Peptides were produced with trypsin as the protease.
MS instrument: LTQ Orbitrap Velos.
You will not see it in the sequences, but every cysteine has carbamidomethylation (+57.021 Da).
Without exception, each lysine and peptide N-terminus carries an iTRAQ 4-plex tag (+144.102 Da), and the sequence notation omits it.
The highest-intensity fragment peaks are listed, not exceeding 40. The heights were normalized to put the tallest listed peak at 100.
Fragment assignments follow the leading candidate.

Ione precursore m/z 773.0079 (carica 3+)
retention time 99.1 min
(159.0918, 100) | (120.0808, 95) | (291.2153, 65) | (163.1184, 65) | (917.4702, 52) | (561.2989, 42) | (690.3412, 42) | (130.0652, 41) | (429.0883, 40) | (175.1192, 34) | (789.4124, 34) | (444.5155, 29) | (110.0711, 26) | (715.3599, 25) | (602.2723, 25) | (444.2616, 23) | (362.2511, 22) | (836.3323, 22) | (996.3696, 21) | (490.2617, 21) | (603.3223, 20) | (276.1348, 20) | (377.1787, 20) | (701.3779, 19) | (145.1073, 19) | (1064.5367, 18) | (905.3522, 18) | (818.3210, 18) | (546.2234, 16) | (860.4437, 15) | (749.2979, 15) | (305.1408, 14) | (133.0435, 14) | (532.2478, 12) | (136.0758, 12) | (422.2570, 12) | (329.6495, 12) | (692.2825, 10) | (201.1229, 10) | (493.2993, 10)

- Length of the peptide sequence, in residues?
  A total of 20 residues.

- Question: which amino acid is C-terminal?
  R, that is, arginine.

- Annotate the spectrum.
  120.0808: imm F
133.0435: imm C(cam)
159.0918: imm W
175.1192: y1
201.1229: int(IS)
276.1348: int(AFG)
377.1787: y3
490.2617: y4
532.2478: b4
561.2989: y5
690.3412: y6
692.2825: b5
749.2979: b6
789.4124: y7
818.3210: b7-H2O
836.3323: b7
860.4437: y8
917.4702: y9
996.3696: b8
1064.5367: y10

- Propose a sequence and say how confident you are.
  1. DQGSCGSCWAFGAVEAISDR, probability 99%

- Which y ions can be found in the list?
  y1, y3, y4, y5, y6, y7, y8, y9 and y10.

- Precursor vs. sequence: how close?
  By calculation the m/z is 773.0080, which means an error of -0.1 ppm.